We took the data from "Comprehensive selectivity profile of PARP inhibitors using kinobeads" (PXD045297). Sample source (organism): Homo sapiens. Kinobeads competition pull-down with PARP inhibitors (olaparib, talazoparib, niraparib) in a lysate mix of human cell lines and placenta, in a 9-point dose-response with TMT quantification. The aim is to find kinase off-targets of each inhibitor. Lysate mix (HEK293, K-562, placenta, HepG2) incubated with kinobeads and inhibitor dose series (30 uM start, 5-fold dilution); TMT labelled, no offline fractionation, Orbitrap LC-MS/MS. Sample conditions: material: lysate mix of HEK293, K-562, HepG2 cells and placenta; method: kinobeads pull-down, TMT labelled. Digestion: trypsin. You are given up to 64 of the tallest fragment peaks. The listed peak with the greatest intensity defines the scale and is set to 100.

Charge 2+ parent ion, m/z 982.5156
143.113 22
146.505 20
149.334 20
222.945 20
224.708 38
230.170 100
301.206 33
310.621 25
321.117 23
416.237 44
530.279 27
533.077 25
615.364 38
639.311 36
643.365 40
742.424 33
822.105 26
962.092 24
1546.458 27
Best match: [TMT6plex]-ADNLVLNLQDESFTR
Confidence in the match: 90%
Mods: a TMT 6/10/11-plex tag on the N-terminus | Error: -2.4 ppm | Intensity explained: 57% | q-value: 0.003 | From protein: Prohibitin-2 (PHB2, Q99623) | Protein's organism: Homo sapiens | Measured neutral mass: 1963.017 Da | Order taken from the database: L6-D10, E11-R15
Labelled peaks:
143.113 22 unassigned
146.505 20 unassigned
149.334 20 unassigned
222.945 20 unassigned
224.708 38 unassigned
230.170 100 cleaved tag
301.206 33 b1
310.621 25 unassigned
321.117 23 unassigned
416.237 44 b2
530.279 27 b3
533.077 25 unassigned
615.364 38 a4
639.311 36 y5
643.365 40 b4
742.424 33 b5
822.105 26 unassigned
962.092 24 unassigned
1546.458 27 unassigned